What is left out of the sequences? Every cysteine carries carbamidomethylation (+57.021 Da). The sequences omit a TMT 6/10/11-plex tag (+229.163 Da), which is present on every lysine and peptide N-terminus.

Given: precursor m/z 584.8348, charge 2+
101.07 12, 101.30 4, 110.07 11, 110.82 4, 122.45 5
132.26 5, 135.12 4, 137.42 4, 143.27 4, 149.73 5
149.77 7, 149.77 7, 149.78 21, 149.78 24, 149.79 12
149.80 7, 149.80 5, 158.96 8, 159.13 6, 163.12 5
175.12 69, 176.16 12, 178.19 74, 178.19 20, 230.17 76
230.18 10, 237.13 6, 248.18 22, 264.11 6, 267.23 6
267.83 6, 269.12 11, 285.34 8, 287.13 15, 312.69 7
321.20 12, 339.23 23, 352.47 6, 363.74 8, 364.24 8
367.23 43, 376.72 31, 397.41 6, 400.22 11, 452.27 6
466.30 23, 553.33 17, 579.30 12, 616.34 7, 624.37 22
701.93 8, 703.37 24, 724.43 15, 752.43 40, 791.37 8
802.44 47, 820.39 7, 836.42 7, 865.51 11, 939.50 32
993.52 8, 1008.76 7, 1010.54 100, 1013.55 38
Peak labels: 175.12 is y1 | 616.34 is y5 | 703.37 is y6 | 802.44 is y7 | 367.23 is b1 | 466.30 is b2 | 553.33 is b3 | 624.37 is b4 | 312.69 is b4(2+) | 752.43 is b5 | 376.72 is b5(2+) | 865.51 is b6 | 287.13 is y2-NH3 | 400.22 is y3-NH3 | 339.23 is a1 | 724.43 is a5 | 101.07 is immonium Q | 110.07 is immonium H | 230.17 is intact tag
Putative IDs:
  HVSAQLER, very high, 99%
Mods: only the fixed ones; Calculated monoisotopic mass: 1167.6563 Da; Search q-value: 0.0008; Taxon: Homo sapiens; Precursor neutral mass: 1167.655 Da; Order not fixed by the main ion series: none

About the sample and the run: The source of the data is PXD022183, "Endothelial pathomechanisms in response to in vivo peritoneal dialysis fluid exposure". Source organism: Homo sapiens. Peptides were produced with trypsin as the protease. The instrument was Q Exactive, and the fragmentation method was HCD.